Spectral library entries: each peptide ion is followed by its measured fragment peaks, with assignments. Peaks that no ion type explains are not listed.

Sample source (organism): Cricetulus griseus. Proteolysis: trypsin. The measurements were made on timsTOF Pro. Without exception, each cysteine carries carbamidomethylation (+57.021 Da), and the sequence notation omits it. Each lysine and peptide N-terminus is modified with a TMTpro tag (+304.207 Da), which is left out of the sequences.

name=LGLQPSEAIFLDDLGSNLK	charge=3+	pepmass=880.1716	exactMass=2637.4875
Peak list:
> 120.082 = 25 "imm(F)"
> 296.124 = 5 "int PSE-H2O"
> 314.134 = 8 "int PSE"
> 385.171 = 11 "int PSEA"
> 451.319 = 25 "y1"
> 475.319 = 5 "b2"
> 491.213 = 8 "int FLDD"
> 498.257 = 6 "int PSEAI"
> 564.402 = 14 "y2"
> 588.403 = 21 "b3"
> 645.319 = 5 "int PSEAIF"
> 678.443 = 13 "y3"
> 688.462 = 5 "a4"
> 716.459 = 100 "b4"
> 765.477 = 18 "y4"
> 822.497 = 43 "y5"
> 935.578 = 4 "y6"
> 1011.574 = 10 "b7-H2O"
> 1029.585 = 7 "b7"
> 1050.608 = 5 "y7"
> 1100.625 = 54 "b8"
> 1165.643 = 9 "y8"
> 1213.715 = 17 "b9"
$$$$
Reliability: 99%